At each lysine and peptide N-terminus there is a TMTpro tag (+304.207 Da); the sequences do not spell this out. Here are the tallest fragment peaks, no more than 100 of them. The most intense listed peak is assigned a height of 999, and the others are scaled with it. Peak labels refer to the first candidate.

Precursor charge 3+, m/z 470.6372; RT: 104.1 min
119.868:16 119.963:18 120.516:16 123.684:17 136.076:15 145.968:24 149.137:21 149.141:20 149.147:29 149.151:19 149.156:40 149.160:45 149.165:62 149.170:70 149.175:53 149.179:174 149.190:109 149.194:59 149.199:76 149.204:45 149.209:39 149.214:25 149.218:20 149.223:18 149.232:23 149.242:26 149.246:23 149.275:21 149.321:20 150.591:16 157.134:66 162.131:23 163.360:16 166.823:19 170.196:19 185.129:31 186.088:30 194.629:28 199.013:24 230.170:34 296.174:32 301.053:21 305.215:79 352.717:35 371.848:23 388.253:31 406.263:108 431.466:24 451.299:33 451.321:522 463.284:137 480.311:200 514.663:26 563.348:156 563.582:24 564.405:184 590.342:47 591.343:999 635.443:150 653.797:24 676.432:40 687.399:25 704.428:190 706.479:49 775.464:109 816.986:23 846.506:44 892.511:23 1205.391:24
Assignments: 451.321 (y1+), 564.405 (y2+), 635.443 (y3+), 706.479 (y4+), 406.263 (b1+), 463.284 (b2+), 591.343 (b3+), 704.428 (b4+), 775.464 (b5+), 846.506 (b6+), 687.399 (b4-NH3+), 563.348 (a3+), 676.432 (a4+), 157.134 (int(LA-CO)), 185.129 (int(LA)), 186.088 (int(GQ)), 305.215 (whole tag)
Proposed peptide: TGQLAAIK 99%
PTMs: only the fixed ones | Molecular formula: C51[13C]14H114N12[15N]4O17 | Explained intensity: 60% | Precursor neutral mass: 1408.890 Da | Residues whose order the peaks leave open: none

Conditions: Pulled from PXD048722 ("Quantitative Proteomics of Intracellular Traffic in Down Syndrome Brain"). Sample origin: Mus musculus. Recorded for this sample: strain: Ts65Dn x B6C3F1 offspring; material: cerebral cortex synaptic fraction; extract: Triton-insoluble synaptic fraction. Enzymatic digestion was performed using trypsin. Spectra were acquired on Orbitrap Fusion.